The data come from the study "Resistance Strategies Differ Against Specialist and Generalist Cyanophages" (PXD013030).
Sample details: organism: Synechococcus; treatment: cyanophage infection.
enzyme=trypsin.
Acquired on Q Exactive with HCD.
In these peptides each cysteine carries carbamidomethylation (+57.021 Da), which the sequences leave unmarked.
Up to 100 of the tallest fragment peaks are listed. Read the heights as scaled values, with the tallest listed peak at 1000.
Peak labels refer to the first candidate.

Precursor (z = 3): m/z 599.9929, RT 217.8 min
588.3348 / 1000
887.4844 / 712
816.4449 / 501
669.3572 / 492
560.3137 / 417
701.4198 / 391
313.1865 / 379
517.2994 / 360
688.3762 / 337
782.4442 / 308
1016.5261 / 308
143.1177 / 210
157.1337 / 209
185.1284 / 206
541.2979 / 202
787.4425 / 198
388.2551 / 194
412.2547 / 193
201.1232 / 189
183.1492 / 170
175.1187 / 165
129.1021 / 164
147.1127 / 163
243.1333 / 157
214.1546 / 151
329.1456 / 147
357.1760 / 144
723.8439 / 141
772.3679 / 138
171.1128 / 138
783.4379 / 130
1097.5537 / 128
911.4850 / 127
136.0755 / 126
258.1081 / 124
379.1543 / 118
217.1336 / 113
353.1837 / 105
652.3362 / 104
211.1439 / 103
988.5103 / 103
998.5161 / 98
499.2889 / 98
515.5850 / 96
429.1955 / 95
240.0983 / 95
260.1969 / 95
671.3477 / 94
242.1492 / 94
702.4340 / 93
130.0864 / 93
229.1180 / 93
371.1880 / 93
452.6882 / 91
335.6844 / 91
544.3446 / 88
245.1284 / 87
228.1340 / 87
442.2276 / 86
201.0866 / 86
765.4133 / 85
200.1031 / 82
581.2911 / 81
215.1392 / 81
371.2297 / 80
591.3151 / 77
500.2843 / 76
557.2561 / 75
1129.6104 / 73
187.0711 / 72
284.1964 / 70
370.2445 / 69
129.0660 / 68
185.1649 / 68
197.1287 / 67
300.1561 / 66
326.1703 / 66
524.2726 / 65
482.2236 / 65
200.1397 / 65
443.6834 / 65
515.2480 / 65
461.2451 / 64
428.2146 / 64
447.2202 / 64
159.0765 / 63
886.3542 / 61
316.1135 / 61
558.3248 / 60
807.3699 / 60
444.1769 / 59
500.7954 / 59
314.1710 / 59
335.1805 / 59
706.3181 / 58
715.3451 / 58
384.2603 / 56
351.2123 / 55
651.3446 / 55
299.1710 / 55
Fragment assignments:
y1-H2O	129.1021
y1-NH3	130.0864
y1	147.1127
a2	157.1337
int. AD-CO	159.0765
b2	185.1284
int. AD	187.0711
int. AQ	200.1031
int. QV-CO	200.1397
int. EA	201.0866
int. VE-CO	201.1232
int. QL-CO	214.1546
int. LE-CO	215.1392
int. QV	228.1340
int. VE	229.1180
int. EQ-H2O	240.0983
int. QL	242.1492
int. LE	243.1333
int. EQ	258.1081
y2	260.1969
int. AQV	299.1710
int. ADL	300.1561
b3	313.1865
int. LEA	314.1710
int. EAD	316.1135
int. AEQ	329.1456
y6²⁺	351.2123
int. QVE	357.1760
y3-H2O	370.2445
y3-NH3	371.2297
a4	384.2603
y3	388.2551
b4	412.2547
int. AQVE	428.2146
int. LEAD	429.1955
int. QLEA	442.2276
y4-H2O	499.2889
y4	517.2994
b5-NH3	524.2726
b5	541.2979
y5	588.3348
b6-H2O	651.3446
b6-NH3	652.3362
b6	669.3572
y6	701.4198
b7-NH3	765.4133
b7	782.4442
y7	816.4449
y8	887.4844
b8	911.4850
y9-H2O	998.5161
y9	1016.5261
b10	1097.5537
y10	1129.6104
ID: LAQVEQLEADLAEQLK (99%)
Calculated mass: 1796.9520 Da | Share of listed intensity explained: 66% | Bonds covered: 14 of 15 | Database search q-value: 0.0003 | Observed mass: 1796.957 Da